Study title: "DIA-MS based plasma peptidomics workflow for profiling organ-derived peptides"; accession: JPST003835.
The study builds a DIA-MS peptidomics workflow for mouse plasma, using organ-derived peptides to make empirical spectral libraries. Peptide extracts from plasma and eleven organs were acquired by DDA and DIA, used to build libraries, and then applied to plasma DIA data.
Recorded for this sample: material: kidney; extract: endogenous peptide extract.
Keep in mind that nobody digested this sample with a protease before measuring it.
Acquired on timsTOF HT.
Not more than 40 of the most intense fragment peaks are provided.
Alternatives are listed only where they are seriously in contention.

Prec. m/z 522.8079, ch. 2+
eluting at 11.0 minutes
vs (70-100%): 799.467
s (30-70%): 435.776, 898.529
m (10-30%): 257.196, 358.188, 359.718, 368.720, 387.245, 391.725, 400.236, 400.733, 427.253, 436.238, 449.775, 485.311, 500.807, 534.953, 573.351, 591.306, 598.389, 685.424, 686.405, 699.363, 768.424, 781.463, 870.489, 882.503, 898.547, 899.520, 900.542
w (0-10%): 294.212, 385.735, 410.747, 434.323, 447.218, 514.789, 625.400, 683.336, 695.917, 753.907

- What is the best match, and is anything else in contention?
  {"KKLDLSNVQ": "high, 99%"}

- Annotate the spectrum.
  447.218 y(4)
257.196 b(2)
485.311 b(4)
598.389 b(5)
685.424 b(6)
799.467 b(7)
400.236 b(7) 2+
898.529 b(8)
449.775 b(8) 2+
781.463 b(7)-H2O
391.725 b(7)-NH3 2+

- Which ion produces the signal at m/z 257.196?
  m/z 257.196 = b(2); the first 2 residues (KK), charge 1+.

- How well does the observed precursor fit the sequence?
  Against the calculated m/z of 522.8060, the error is +3.6 ppm.

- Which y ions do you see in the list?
  y4.